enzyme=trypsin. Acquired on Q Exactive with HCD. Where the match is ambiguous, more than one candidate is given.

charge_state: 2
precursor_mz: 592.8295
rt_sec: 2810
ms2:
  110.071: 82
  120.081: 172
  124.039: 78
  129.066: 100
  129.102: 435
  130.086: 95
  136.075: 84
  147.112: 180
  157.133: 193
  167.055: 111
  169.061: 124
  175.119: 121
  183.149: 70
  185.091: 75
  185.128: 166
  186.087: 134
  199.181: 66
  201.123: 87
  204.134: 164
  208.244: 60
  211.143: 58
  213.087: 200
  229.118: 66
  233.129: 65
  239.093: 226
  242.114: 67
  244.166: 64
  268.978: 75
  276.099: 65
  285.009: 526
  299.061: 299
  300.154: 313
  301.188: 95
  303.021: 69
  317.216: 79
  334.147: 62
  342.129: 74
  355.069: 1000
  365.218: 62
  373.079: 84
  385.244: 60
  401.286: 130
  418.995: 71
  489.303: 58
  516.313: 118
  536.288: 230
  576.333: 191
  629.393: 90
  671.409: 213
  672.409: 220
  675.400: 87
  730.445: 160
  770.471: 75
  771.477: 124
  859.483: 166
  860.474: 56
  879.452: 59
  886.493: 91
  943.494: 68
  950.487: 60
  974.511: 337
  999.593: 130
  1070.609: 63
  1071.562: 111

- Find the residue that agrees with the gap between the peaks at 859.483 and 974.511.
  Here the gap is 115.028, a match for aspartate (D) with its residue mass of 115.027.

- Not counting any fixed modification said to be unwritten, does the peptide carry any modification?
  None to report.

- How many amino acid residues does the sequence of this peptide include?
  Length: 10 residues.

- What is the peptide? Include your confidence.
  LPDETLDLIR (confidence 99%)

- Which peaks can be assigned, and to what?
  y1 175.119
a2 183.149
b2 211.143
y3 401.286
y4 516.313
y9²⁺ 536.288
y5 629.393
y6 730.445
y7 859.483
b8-H2O 879.452
y8 974.511
y9 1071.562